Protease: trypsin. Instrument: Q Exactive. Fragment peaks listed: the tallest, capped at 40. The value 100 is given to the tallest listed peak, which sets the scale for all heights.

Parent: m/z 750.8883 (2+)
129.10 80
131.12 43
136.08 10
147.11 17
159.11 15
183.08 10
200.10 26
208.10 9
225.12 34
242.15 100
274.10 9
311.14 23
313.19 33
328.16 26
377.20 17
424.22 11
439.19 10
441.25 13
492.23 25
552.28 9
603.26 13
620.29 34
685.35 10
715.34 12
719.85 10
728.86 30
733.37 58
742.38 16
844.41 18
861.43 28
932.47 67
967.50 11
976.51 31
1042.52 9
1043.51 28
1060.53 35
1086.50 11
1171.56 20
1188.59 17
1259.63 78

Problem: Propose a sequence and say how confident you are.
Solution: {"LQAQQAQLQDTEK": "99%"}

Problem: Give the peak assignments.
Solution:
y1-H2O 129.10
y1 147.11
int(QA) 200.10
b2-NH3 225.12
b2 242.15
b3 313.19
int(QAQ) 328.16
y3 377.20
b4-NH3 424.22
b4 441.25
y4 492.23
b5-NH3 552.28
y5-NH3 603.26
y5 620.29
y6 733.37
y7-NH3 844.41
y7 861.43
y8 932.47
y9-H2O 1042.52
y9-NH3 1043.51
y9 1060.53
y10-NH3 1171.56
y10 1188.59
y11 1259.63

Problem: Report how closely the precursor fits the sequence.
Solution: A theoretical m/z of 750.8863 puts the error at +2.7 ppm.